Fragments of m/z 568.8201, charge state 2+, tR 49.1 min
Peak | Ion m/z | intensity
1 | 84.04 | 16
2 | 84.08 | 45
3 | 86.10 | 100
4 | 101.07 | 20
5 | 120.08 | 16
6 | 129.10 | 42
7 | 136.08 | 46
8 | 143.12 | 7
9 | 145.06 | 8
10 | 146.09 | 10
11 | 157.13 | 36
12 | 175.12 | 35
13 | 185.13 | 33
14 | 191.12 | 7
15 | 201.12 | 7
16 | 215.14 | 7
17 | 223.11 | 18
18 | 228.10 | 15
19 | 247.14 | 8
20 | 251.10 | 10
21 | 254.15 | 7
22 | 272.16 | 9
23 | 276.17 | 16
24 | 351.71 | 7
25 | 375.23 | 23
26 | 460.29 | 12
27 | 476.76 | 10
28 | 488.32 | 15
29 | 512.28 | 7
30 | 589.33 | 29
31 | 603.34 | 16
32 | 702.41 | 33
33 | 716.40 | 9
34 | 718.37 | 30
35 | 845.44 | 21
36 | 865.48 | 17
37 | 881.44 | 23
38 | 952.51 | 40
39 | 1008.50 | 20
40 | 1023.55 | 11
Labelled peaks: 175.12 = y1; 460.29 = y3; 589.33 = y4; 702.41 = y5; 351.71 = y5++; 865.48 = y6; 952.51 = y7; 476.76 = y7++; 1023.55 = y8; 512.28 = y8++; 185.13 = b2; 272.16 = b3; 254.15 = b3-H2O; 845.44 = b7-H2O; 157.13 = a2; 223.11 = int(SY-CO); 251.10 = int(SY); 84.04 = immonium E-H2O; 86.10 = immonium L/I; 136.08 = immonium Y
Candidate: LASYLEK[Carboxymethyl]VR
Conf.: moderate, 75%

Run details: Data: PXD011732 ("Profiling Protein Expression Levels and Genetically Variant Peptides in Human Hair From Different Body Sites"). Sample: Homo sapiens. Proteolysis: trypsin. Instrument: Q Exactive (fragmentation by HCD).